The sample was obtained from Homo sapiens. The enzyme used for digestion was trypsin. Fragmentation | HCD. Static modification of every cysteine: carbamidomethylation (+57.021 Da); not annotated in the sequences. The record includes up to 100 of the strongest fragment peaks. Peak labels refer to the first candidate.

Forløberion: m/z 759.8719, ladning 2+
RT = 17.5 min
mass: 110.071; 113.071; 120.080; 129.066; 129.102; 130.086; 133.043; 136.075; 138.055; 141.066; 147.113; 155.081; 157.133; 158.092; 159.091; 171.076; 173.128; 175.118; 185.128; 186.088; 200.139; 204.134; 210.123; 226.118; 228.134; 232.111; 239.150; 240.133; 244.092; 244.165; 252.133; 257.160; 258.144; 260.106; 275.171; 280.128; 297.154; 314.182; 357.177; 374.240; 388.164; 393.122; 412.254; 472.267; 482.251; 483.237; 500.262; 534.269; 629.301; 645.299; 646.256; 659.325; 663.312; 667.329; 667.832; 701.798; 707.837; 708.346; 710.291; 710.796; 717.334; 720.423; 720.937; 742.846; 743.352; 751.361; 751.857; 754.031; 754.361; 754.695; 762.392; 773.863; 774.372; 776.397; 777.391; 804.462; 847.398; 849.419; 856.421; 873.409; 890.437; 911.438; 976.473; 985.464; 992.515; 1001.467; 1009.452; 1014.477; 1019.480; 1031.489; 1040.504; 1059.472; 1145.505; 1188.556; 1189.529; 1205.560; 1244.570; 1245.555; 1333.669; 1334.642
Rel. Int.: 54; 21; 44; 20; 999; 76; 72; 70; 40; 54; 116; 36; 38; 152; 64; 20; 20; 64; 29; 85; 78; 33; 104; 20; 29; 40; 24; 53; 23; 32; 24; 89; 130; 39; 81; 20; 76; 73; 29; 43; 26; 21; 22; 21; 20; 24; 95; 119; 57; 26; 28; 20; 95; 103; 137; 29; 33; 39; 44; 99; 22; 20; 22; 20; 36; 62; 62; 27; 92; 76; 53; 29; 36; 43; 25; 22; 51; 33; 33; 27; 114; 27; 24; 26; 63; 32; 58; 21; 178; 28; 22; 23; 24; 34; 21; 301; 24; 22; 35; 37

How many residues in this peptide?
Its length is 12 residues.

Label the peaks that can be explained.
147.113: y1 +K, 275.171: y2 +Q, 374.240: y3 +V, 534.269: y4 +C, 663.312: y5 +E, 776.397: y6 +L, 890.437: y7 +N, 1019.480: y8 +E, 1205.560: y9 +W, 1333.669: y10 +K, 667.329: y10++, 186.088: b2 +NA, 314.182: b3 +K, 500.262: b4 +W, 629.301: b5 +E, 743.352: b6 +N, 856.421: b7 +L, 985.464: b8 +E, 1145.505: b9 +C, 1244.570: b10 +V, 129.102: y1-H2O, 130.086: y1-NH3, 257.160: y2-H2O, 258.144: y2-NH3, 645.299: y5-H2O, 873.409: y7-NH3, 1001.467: y8-H2O, 297.154: b3-NH3, 482.251: b4-H2O, 483.237: b4-NH3, 158.092: a2, 472.267: a4, 751.361: parent-NH3++, 357.177: ENL internal, 388.164: CVQ internal, 133.043: imm C(cam), 159.091: imm W, 667.832: y10++ isotope, 751.857: parent-NH3++ isotope

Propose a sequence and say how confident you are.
{"NAKWENLECVQK": 0.99}

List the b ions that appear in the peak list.
b2, b3, b4, b5, b6, b7, b8, b9 and b10.

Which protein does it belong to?
Macrophage mannose receptor 1 (MRC1, P22897), residues 324 to 335.

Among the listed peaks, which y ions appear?
y1, y2, y3, y4, y5, y6, y7, y8, y9 and y10.

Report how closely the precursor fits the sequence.
Using the theoretical m/z of 759.8721, one obtains an error of -0.3 ppm.